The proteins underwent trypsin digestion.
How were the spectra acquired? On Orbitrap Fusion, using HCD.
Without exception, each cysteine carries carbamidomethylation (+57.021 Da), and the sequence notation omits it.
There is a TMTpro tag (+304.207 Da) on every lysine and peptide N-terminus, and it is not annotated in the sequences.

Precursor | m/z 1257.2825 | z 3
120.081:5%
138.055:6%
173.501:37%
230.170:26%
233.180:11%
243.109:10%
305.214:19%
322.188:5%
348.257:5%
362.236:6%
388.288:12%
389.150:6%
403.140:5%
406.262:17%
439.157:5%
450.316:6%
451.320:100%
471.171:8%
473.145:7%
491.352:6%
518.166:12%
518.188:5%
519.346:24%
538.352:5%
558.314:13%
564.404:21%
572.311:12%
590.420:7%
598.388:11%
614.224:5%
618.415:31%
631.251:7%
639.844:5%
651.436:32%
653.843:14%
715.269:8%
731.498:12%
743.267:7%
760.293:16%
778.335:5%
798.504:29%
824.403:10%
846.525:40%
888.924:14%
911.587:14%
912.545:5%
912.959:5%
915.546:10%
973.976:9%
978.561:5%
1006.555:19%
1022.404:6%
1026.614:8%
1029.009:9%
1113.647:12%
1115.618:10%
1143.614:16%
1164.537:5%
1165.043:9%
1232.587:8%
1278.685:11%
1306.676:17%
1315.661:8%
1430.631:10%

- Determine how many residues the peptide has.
  27 residues in total.

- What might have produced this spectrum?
  TLVLDCHYPEDEIGHEDEAESDIFSIK (0.99)

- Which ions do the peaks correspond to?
  451.320 (y1), 564.404 (y2), 651.436 (y3), 798.504 (y4), 911.587 (y5), 1026.614 (y6), 1113.647 (y7), 1232.587 (y19++), 406.262 (b1), 519.346 (b2), 618.415 (b3), 731.498 (b4), 846.525 (b5), 1006.555 (b6), 1143.614 (b7), 572.311 (b7++), 1306.676 (b8), 653.843 (b8++), 824.403 (b11++), 888.924 (b12++), 973.976 (b14++), 1164.537 (b17++), 491.352 (a2), 590.420 (a3), 978.561 (a6), 1115.618 (a7), 1278.685 (a8), 389.150 (int LDC), 439.157 (int GHED), 471.171 (int PEDE), 120.081 (imm(F)), 305.214 (whole tag), 1165.043 (b17++ iso1)

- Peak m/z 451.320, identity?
  You are looking at y1 at m/z 451.320, which corresponds to the last residue (K), charge 1+.

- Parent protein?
  Complement component 1 Q subcomponent-binding protein, mitochondrial (C1qbp, O35796), residues 178 to 204.

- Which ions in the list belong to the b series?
  b1, b2, b3, b4, b5, b6, b7, b8, b11, b12, b14 and b17.